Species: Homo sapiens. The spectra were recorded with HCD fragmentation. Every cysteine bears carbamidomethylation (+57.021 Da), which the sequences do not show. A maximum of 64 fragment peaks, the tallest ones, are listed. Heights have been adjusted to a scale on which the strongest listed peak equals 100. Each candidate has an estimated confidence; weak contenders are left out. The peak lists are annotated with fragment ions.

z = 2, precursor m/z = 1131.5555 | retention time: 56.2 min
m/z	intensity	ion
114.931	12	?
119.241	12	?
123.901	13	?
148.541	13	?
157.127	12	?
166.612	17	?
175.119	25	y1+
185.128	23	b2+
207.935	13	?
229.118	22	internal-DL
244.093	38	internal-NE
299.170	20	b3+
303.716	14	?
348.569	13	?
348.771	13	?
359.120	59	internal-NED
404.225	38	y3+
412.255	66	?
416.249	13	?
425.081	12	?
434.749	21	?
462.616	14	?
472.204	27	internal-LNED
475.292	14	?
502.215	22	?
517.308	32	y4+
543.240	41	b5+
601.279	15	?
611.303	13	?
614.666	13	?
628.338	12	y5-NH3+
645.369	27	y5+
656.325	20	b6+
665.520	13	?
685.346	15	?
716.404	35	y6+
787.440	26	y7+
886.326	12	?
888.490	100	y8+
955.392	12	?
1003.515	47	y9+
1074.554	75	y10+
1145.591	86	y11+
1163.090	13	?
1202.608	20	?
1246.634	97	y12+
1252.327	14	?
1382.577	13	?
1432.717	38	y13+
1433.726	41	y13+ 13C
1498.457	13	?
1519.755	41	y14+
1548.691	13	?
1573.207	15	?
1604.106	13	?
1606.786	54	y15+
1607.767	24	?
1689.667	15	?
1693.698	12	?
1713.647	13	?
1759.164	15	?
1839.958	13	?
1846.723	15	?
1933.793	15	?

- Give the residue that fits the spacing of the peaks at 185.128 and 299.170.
  For a gap of 114.042, the match is asparagine (N), with residue mass 114.043.

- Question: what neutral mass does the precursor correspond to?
  (m/z − 1.00728) × 2 = 2261.096 Da.

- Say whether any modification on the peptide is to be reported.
  Negative.

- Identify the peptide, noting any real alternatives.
  ALNEDLSSWTAADTAAQITQR (0.99)

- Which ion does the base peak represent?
  The peak at m/z 888.490 is the ion y8+, which here means the last 8 residues (TAAQITQR), charge 1+.

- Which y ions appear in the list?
  y1, y3, y4, y5, y6, y7, y8, y9, y10, y11, y12, y13, y14 and y15.